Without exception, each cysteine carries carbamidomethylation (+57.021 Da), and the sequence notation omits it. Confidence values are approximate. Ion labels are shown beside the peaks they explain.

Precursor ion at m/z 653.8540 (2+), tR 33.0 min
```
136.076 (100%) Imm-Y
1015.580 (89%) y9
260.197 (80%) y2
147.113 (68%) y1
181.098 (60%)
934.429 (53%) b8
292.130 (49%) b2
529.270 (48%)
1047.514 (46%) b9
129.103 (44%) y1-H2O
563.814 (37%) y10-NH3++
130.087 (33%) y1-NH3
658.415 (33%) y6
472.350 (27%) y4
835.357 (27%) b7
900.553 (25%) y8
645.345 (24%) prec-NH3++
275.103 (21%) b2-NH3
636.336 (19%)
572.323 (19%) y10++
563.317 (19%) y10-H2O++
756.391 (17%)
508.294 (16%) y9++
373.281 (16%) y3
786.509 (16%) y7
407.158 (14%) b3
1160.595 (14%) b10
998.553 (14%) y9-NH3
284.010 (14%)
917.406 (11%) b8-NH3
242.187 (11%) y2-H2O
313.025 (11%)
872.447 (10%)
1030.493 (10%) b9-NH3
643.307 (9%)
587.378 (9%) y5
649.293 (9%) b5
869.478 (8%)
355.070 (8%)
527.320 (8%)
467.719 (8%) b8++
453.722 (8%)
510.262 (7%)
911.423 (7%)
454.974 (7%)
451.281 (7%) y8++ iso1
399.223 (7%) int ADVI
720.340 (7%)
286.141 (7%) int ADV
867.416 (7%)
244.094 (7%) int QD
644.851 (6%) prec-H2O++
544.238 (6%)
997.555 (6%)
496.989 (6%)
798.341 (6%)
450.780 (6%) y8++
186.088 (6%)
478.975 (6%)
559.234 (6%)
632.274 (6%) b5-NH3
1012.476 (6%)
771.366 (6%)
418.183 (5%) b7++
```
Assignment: YQDNKADVILK - 0.99
Formula: C58H95N15O19 | Mass error: +0.4 ppm

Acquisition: The sample derives from Homo sapiens. Acquired with HCD fragmentation.